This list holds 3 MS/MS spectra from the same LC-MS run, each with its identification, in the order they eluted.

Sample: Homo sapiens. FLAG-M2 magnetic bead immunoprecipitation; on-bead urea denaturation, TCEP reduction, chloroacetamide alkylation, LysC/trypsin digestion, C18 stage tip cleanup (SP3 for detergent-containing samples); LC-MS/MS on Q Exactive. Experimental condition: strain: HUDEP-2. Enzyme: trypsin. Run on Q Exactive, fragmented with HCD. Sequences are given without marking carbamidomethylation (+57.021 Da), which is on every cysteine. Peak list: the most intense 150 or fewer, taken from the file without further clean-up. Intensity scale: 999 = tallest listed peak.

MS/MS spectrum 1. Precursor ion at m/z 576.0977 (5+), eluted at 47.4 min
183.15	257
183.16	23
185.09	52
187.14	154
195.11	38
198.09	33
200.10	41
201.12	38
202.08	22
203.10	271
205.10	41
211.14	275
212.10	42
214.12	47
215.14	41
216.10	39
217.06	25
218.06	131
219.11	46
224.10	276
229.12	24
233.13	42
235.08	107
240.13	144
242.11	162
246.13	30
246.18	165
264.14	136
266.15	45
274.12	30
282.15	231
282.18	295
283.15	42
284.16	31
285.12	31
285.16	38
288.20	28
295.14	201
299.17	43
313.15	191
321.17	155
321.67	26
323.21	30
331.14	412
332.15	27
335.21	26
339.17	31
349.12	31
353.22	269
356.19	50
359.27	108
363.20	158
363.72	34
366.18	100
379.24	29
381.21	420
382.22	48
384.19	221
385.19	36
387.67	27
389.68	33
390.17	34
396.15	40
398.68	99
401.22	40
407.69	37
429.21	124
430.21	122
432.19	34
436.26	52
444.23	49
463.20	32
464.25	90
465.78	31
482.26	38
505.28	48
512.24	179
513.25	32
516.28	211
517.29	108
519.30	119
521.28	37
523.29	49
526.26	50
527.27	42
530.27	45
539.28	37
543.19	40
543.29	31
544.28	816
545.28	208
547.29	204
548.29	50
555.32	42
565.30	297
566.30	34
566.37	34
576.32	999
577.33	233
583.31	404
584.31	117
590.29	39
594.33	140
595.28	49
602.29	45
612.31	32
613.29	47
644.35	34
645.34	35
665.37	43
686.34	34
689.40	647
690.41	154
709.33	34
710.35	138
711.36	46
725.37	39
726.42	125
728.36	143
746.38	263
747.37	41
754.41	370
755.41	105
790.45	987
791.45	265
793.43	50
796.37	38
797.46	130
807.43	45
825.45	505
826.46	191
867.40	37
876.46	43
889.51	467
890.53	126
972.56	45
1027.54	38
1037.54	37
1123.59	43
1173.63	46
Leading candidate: TTPPSVYPLAPGSAAQTNSM[Oxidation]VTLGCLVK - 90%
Peaks accounted for:
b2-H2O 185.09
internal GSA-H2O 198.09
b2 203.10
internal GSA 216.10
internal PGS-H2O 224.10
internal PGS 242.11
y2 246.18
internal PSV-H2O 266.15
b3-H2O 282.15
internal PLA 282.18
internal PSV 284.16
internal APGS 313.15
internal LGC 331.14
internal LGC isotope 332.15
internal NSM[Oxidation] 349.12
y3 359.27
internal PLAP 379.24
internal PPSV 381.21
internal PPSV isotope 382.22
internal PGSAA 384.19
internal PGSAA isotope 385.19
internal GCLV 430.21
internal TLGC 432.19
y8-H2O²⁺ 436.26
internal LGCL 444.23
internal PGSAAQ 512.24
y4 519.30
internal PLAPGS 523.29
internal PPSVY 544.28
internal PPSVY isotope 545.28
a6 555.32
b6-H2O 565.30
b6-H2O isotope 566.30
b6 583.31
y6 689.40
y6 isotope 690.41
y13-NH3²⁺ 725.37
b7-H2O 728.36
b7 746.38
y7 790.45
y7 isotope 791.45
y8 889.51
y9-CH4SO 972.56
b10 1027.54
y10 1123.59
y11-CH4SO 1173.63

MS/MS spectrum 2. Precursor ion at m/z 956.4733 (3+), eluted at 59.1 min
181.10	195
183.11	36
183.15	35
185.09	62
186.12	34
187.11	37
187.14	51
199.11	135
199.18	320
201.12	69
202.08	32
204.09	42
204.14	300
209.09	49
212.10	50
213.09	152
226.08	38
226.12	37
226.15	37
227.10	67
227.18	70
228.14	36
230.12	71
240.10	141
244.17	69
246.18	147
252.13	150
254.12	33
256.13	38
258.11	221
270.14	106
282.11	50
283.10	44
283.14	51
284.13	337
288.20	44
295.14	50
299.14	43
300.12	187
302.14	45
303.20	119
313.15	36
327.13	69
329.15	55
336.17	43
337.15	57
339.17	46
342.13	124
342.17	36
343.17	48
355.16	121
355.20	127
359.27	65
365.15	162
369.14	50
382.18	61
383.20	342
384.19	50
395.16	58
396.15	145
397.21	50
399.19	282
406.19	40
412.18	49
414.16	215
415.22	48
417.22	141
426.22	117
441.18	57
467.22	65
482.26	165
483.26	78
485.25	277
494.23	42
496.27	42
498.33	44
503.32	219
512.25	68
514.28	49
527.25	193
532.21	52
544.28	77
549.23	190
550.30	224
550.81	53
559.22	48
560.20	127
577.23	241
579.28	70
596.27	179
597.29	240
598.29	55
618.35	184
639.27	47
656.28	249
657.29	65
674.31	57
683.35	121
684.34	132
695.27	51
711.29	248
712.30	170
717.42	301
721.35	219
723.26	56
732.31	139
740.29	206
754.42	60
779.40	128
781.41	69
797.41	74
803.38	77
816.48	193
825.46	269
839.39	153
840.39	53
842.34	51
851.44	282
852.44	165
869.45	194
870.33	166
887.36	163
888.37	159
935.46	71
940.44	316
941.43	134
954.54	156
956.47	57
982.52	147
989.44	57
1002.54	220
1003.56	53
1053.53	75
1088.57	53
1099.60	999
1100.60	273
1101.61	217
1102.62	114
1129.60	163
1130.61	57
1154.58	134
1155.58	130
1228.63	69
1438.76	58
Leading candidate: IIPDSNYYFPTAEQEPGEVVDSLVGK - 90%
Peaks accounted for:
y2-H2O 186.12
y2-NH3 187.11
a2 199.18
y2 204.14
b2 227.18
internal PTA-H2O 252.13
internal PTA 270.14
internal PDS-H2O 282.11
internal EPG 284.13
internal PDS 300.12
internal TAE 302.14
y3 303.20
internal AEQ 329.15
internal QEP-H2O 337.15
internal QEP 355.16
internal SNY 365.15
internal PGEV 383.20
internal PTAE 399.19
internal QEPG 412.18
internal PDSN 414.16
internal VDSL 415.22
internal NYY 441.18
internal PGEVV 482.26
y5 503.32
internal PTAEQ 527.25
y11²⁺ 550.30
y11²⁺ isotope 550.81
internal PDSNY 577.23
internal PGEVVD 597.29
internal PGEVVD isotope 598.29
y6 618.35
y7 717.42
internal PDSNYY 740.29
y8 816.48
precursor³⁺ 956.47
y10 1002.54
y11 1099.60
y11 isotope 1100.60
y11 2nd isotope 1101.61
y12 1228.63

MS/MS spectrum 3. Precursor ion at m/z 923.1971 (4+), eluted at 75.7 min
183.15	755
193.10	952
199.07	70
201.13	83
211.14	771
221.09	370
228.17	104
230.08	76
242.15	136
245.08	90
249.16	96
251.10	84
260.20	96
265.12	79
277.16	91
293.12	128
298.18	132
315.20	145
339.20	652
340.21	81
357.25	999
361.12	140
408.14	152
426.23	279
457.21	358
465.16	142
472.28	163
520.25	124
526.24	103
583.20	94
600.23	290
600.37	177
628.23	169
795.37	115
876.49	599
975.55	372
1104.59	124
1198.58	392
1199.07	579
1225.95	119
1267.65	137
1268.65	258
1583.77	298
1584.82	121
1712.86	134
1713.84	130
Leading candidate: GYEDYLQSPLQPLMDNLESQTYEVFEKDPIK - 90%
Peaks accounted for:
internal PL-CO 183.15
a2 193.10
internal PL 211.14
b2 221.09
internal DN 230.08
internal LQ 242.15
internal ED 245.08
internal YL-CO 249.16
y2 260.20
internal TY 265.12
internal YL 277.16
internal YE 293.12
internal SPL 298.18
internal PLQ 339.20
internal PLQ isotope 340.21
y3 357.25
internal MDN 361.12
internal YED 408.14
internal LQSP 426.23
internal PLMD 457.21
b4 465.16
y4 472.28
a5 600.23
y5 600.37
b5 628.23
y7 876.49
y8 975.55
y9 1104.59
y20²⁺ 1198.58
y20²⁺ isotope 1199.07
y10 1267.65
y13 1583.77
y14 1712.86